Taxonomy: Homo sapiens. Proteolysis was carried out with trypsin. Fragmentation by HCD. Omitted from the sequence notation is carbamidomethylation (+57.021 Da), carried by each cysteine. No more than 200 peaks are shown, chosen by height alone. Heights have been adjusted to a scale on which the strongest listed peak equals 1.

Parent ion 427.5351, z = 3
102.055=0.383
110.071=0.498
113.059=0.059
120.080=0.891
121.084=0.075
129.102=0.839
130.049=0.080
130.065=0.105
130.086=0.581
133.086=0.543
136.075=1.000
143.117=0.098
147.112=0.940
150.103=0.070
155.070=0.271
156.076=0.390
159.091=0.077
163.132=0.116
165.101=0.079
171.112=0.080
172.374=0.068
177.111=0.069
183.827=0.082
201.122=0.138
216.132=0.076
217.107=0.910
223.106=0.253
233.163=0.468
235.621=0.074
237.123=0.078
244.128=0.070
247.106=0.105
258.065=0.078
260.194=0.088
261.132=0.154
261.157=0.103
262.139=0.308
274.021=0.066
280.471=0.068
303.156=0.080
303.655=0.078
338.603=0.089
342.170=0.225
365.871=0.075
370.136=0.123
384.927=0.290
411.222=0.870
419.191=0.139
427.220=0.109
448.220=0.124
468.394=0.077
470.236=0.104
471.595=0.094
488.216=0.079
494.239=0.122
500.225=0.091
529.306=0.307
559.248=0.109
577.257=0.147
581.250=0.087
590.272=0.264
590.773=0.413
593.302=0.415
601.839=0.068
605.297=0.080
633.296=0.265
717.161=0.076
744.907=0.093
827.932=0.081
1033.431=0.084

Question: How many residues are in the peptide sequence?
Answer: Number of residues: 10.

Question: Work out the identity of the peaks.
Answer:
| m/z | ion |
|---|---|
| 147.112 | y1 |
| 262.139 | y2 |
| 448.220 | y3 |
| 577.257 | y4 |
| 590.272 | y9(2+) |
| 470.236 | b4 |
| 235.621 | b4(2+) |
| 633.296 | b5 |
| 129.102 | y1-H2O |
| 130.086 | y1-NH3 |
| 244.128 | y2-H2O |
| 559.248 | y4-H2O |
| 171.112 | a2 |
| 102.055 | immonium E |
| 136.075 | immonium Y |
| 159.091 | immonium W |

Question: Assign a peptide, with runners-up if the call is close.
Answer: TPRDYAEWDK (prob. 0.99)